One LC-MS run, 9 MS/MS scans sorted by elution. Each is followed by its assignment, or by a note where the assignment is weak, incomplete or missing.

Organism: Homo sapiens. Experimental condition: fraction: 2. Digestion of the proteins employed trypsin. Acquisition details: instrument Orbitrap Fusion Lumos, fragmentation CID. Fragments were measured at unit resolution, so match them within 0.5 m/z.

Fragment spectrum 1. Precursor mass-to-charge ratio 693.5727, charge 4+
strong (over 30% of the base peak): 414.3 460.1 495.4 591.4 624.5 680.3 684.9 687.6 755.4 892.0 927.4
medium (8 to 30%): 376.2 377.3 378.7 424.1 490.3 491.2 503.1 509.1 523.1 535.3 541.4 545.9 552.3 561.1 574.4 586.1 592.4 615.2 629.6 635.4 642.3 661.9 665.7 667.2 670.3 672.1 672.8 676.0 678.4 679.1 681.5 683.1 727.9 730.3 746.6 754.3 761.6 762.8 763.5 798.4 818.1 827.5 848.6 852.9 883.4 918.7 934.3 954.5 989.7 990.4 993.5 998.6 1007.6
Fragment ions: y1 +K(tmt) at 376.2, y2 +N at 490.3, y3 +T at 591.4, y12++ at 762.8, y13++ +E at 827.5, y14++ +E at 892.0, y15++ +A at 927.4, b9++ at 624.5, b15++ at 934.3, b3 or y3-NH3 at 574.4, y2 isotope at 491.2, y3 isotope at 592.4
Possible identities:
  (tmt)-EQSIC(cam)AAEEQPAEDGQGETNK(tmt), carrying a sodium ion in place of a proton (+21.982 Da) at an undetermined site	probable

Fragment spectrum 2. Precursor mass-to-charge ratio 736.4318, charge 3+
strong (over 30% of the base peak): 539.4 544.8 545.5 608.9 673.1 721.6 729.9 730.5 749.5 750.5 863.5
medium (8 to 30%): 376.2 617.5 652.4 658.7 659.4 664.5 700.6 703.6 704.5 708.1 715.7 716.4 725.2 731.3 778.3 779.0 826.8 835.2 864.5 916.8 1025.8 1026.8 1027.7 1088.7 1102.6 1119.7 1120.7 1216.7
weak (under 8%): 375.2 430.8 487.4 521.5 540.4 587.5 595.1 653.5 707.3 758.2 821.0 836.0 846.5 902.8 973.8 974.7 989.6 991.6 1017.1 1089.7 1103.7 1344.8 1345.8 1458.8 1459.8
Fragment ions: y1 +K(tmt) at 376.2, y3 +LQ at 617.5, y8 at 1216.7, y8++ at 608.9, y9 +Q at 1344.8, y9++ at 673.1, y10++ +I at 729.9, y11++ +P at 778.3, b5 at 863.5, b6 +Q at 991.6, y2-NH3 at 487.4, b5-NH3 at 846.5, b6-NH3 at 974.7, b13++ or y13-H2O++ at 916.8, prec-H2O+++ at 730.5, b5 isotope at 864.5, y9 isotope at 1345.8
Possible identities:
  (tmt)-QQEPIQILLIFLQK(tmt) plus a calcium ion in place of two protons (+37.947 Da), site not determined	favoured

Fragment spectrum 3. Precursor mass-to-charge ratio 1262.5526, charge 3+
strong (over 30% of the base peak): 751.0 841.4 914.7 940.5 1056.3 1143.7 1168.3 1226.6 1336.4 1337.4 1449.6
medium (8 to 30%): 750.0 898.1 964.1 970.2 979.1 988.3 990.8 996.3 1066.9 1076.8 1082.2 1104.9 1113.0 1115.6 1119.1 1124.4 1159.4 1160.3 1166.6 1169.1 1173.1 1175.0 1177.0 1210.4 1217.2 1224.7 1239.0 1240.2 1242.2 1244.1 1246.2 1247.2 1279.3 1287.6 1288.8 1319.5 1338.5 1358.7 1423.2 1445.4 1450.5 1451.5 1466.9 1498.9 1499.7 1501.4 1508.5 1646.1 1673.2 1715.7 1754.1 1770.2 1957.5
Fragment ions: y10 at 1279.3, y11 +G at 1336.4, y12 +L at 1449.6, y16++ at 979.1, b7 at 841.4, b8 +V at 940.5, b13 at 1499.7, b16++ +SQI at 914.7, b17++ +Y at 996.3, b20++ +C(cam)AL at 1168.3, b21++ +L at 1224.7, b22-H2O++ at 1244.1, y12 isotope at 1450.5
Possible identities:
  (tmt)-AGAPDEAVC(cam)GENVSQIYC(cam)ALLGC(cam)M(ox)DDYTTDSR via the M+2 peak	probable
Chemical formula: C152[13C]4H244N41[15N]O59S4; Monoisotopic mass: 3782.6371 Da; Explained intensity: 29%

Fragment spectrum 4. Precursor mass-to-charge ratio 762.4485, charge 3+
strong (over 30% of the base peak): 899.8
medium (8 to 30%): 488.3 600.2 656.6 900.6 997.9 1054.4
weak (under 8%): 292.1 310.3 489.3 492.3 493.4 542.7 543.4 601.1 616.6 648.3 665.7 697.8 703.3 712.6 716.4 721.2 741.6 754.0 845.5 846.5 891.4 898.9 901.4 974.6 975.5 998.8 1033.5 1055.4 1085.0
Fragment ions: y2 +IC(cam) at 292.1, y4 +PV at 488.3, y5 +K(tmt) at 845.5, y6 +E at 974.6, b8++ at 493.4, b9++ +V at 542.7, b10++ +N at 600.2, b11++ +L at 656.6, b12++ +E at 721.2, b13++ +K(tmt) at 899.8, b15++ +PV at 997.9, b16++ +I at 1054.4, y4 isotope at 489.3, y5 isotope at 846.5, y6 isotope at 975.5
Possible identities:
  (tmt)-GSQIISGIVNLEK(tmt)PVIC(cam)	probable
Chemical formula: C96[13C]8H179N23[15N]2O29S; Monoisotopic mass: 2284.3230 Da; Explained intensity: 81%

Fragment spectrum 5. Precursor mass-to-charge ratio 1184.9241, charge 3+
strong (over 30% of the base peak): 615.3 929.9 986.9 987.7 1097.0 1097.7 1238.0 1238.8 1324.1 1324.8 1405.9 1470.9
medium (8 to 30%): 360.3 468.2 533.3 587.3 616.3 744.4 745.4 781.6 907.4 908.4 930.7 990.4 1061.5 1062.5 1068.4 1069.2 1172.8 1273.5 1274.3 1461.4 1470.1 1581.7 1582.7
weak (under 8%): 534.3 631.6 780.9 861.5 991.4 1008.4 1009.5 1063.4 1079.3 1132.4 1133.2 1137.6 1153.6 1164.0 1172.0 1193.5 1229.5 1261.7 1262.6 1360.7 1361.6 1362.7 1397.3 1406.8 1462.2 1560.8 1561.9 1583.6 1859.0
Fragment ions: y5 at 861.5, y9 at 1261.7, y9++ at 631.6, y10 +V at 1360.7, y12 +SI at 1560.8, y12++ at 780.9, y15++ +PSI at 929.9, y16++ +N at 986.9, y17++ +Y at 1068.4, y19++ +AG at 1132.4, y21++ +NP at 1238.0, y23++ +TA at 1324.1, y25++ +EY at 1470.1, b2 +(tmt)-SC(triox) at 468.2, b3 +F at 615.3, b4 +E at 744.4, b5 +Y at 907.4, b6 +T at 1008.4, b7 +A at 1079.3, b8 +N at 1193.5, b10 +PA at 1361.6, b12 +GY at 1581.7, b7-H2O at 1061.5, b19-H2O++ at 1137.6, a3 at 587.3, y6 or b6-H2O at 990.4, b18++ or y18++ at 1097.0, y22++ or b9-NH3 at 1273.5, b3 isotope at 616.3, b4 isotope at 745.4, b5 isotope at 908.4, b7-H2O isotope at 1062.5, y9 isotope at 1262.6, b10 isotope at 1362.7, b12 isotope at 1582.7
Possible identities:
  (tmt)-SC(triox)FEYTANPAGYNPSISIVGTLEAEK(tmt)ER	probable
Chemical formula: C149[13C]8H244N36[15N]2O53S; Monoisotopic mass: 3551.7496 Da; Explained intensity: 60%

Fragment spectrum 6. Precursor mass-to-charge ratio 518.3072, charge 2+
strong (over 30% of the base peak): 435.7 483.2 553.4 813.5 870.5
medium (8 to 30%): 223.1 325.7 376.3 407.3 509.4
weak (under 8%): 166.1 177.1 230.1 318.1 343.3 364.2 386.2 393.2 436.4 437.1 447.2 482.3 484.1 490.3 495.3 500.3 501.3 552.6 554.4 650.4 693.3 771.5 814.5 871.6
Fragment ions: y1 +F at 166.1, y2 +G at 223.1, y3 +Y at 386.2, y4 +P at 483.2, y6 +PL at 693.3, b1 +(tmt)-L at 343.3, b3 +PL at 553.4, b4 +P at 650.4, b5 +Y at 813.5, b6 +G at 870.5, prec-H2O++ at 509.4, y4 isotope at 484.1, b3 isotope at 554.4, b5 isotope at 814.5, b6 isotope at 871.6
Possible identities:
  (tmt)-LPLPYGF	probable
  (tmt)-LPIPYGF	outside chance
These differ only by I and L, which have the same mass.
Chemical formula: C50[13C]4H79N8[15N]O11; Monoisotopic mass: 1034.6004 Da; Explained intensity: 75%

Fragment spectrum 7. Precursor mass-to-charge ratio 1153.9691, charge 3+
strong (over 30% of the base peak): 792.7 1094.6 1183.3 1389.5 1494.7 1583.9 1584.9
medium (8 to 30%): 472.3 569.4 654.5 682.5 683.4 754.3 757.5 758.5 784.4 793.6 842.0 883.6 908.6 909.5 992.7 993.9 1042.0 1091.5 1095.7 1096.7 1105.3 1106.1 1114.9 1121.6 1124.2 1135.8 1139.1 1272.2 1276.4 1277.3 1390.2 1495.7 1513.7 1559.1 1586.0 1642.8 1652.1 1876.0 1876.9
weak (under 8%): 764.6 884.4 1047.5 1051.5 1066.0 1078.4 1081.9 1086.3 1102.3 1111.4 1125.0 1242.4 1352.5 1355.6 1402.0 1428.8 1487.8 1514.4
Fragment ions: y7 at 757.5, y12 at 1583.9, y12++ at 792.7, y13++ +V at 842.0, y16++ +SC(cam)G at 993.9, y18++ +LA at 1086.3, y20++ +PP at 1183.3, y21++ +W at 1276.4, y23++ +PE at 1389.5, y25++ +PI at 1494.7, y26++ +E at 1559.1, b2 +(tmt)-LE at 472.3, b3 +P at 569.4, b4 +I at 682.5, b6 +PE at 908.6, b7 +W at 1094.6, b10 +PPL at 1402.0, b15 at 1876.0, b26++ at 1642.8, a4 at 654.5, y7 isotope at 758.5, b6 isotope at 909.5, b7 isotope at 1095.7, y12 isotope at 1584.9, b15 isotope at 1876.9
Possible identities:
  (tmt)-LEPIPEWPPLASC(cam)GVPPFQK(tmt)PLTSPSR via the M+1 peak	secure
Chemical formula: C155[13C]8H254N36[15N]2O42S; Monoisotopic mass: 3457.8838 Da; Explained intensity: 61%

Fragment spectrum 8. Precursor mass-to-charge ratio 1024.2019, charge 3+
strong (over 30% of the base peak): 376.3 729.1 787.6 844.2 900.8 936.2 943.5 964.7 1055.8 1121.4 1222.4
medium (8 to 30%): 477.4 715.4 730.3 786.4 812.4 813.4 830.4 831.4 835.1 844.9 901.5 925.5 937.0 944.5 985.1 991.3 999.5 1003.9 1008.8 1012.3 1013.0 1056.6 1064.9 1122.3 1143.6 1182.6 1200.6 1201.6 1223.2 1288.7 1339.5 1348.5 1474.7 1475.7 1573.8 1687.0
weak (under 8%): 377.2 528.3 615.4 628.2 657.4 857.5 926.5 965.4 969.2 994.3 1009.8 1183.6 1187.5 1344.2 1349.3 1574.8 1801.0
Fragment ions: y1 +K(tmt) at 376.3, y2 +T at 477.4, y3 +C(triox) at 628.2, y4 +S at 715.4, y5 +D at 830.4, y6 +L at 943.5, y7 +L at 1056.6, y8 +S at 1143.6, y9 +G at 1200.6, b4 at 657.4, b5 +E at 786.4, b6 +A at 857.5, b10 at 1187.5, b13 +TSV at 1474.7, b14 +V at 1573.8, b14++ at 787.6, b15 +I at 1687.0, b15++ at 844.2, b16++ +I at 900.8, b17++ +A at 936.2, b18++ +G at 964.7, b20++ +SL at 1064.9, b21++ +L at 1121.4, b23++ +DS at 1222.4, b25++ +C(triox)T at 1348.5, y5-H2O at 812.4, y6-H2O at 925.5, y9-H2O at 1182.6, b13-H2O++ at 729.1, b15-H2O++ at 835.1, b20-H2O++ at 1055.8, b19-H2O++ or b19-NH3++ at 999.5, b11 or b24-H2O++ at 1288.7, y1 isotope at 377.2, y5 isotope at 831.4, y6 isotope at 944.5, y9 isotope at 1201.6, b13 isotope at 1475.7, b14 isotope at 1574.8
Possible identities:
  (tmt)-AQDIEAGDGTTSVVIIAGSLLDSC(triox)TK(tmt)	probable
Chemical formula: C123[13C]8H222N30[15N]2O49S; Monoisotopic mass: 3069.5793 Da; Explained intensity: 79%

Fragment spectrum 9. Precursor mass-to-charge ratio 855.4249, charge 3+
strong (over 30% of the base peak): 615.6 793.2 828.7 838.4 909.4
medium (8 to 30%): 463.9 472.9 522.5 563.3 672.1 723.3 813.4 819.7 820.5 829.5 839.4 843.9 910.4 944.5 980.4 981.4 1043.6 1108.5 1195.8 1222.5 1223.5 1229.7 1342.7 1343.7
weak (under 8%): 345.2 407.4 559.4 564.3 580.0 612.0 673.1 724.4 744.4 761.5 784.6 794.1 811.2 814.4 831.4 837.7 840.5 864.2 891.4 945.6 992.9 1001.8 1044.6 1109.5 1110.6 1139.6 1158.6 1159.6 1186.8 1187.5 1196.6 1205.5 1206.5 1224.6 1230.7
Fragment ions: y3 +GIR at 345.2, y4 +W(diox) at 563.3, y5 +C(cam) at 723.3, y6 +D at 838.4, y7 +A at 909.4, y8 +A at 980.4, y9 +Q at 1108.5, y10 +N at 1222.5, y10++ at 612.0, y13++ +DAI at 761.5, b3 +(tmt)-ESL at 559.4, b5 +NA at 744.4, b6 +S at 831.4, b7 +I at 944.5, b7++ at 472.9, b8 +V at 1043.6, b8++ at 522.5, b9 +D at 1158.6, b10 +A at 1229.7, b10++ at 615.6, b11 +I at 1342.7, b11++ at 672.1, b13++ +NQ at 793.2, b14++ +A at 828.7, b15++ +A at 864.2, b20++ at 1195.8, y7-H2O at 891.4, y10-NH3 at 1205.5, b6-H2O at 813.4, b14-H2O++ at 819.7, y4 isotope at 564.3, y5 isotope at 724.4, y6 isotope at 839.4, y7 isotope at 910.4, b7 isotope at 945.6, y8 isotope at 981.4, b8 isotope at 1044.6, y9 isotope at 1109.5, b9 isotope at 1159.6, y10-NH3 isotope at 1206.5, y10 isotope at 1223.5, b10 isotope at 1230.7, b11 isotope at 1343.7
Possible identities:
  (tmt)-ESLNASIVDAINQAADC(cam)W(diox)GIR	probable
Chemical formula: C105[13C]4H175N30[15N]O38S; Monoisotopic mass: 2563.2540 Da; Explained intensity: 83%